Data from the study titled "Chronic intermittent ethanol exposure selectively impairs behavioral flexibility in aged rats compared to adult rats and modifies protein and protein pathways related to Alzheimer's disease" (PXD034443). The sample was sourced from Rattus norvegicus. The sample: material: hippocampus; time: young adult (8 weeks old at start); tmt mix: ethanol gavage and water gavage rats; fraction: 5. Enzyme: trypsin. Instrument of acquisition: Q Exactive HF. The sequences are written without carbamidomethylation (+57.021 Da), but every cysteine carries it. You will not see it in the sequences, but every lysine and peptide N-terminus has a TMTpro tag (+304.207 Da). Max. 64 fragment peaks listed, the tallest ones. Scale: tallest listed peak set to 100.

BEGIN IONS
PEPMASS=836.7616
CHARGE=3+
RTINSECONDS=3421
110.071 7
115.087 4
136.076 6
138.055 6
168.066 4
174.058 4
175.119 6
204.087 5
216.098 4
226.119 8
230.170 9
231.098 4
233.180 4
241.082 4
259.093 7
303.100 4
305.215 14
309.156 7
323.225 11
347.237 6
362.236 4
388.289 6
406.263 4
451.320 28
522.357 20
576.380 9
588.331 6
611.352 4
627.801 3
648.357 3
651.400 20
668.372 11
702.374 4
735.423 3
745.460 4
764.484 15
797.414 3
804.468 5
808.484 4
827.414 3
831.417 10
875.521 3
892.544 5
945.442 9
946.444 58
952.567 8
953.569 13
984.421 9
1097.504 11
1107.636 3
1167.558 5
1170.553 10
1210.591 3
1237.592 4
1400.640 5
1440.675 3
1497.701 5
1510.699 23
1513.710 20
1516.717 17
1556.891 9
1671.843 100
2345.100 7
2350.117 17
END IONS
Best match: GPENEDPQTESQQLEAK
Certainty: almost certain
Modified residues: only the fixed ones
Formula: C93[13C]14H172N24[15N]4O40
Monoisotopic mass: 2507.2637 Da
Precursor error: -0.3 ppm
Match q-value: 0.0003
Precursor neutral mass: 2507.263 Da
Order not shown by the fragments: P2-E3, P7-E10, S11-Q12
What each peak is: whole tag = 305.22; b1 = 362.24; y1 = 451.32; y2 = 522.36; b3 = 588.33; y3 = 651.40; b4 = 702.37; y4 = 764.48; b5 = 831.42; y5-NH3 = 875.52; y5 = 892.54; b6 = 946.44; y7 = 1107.64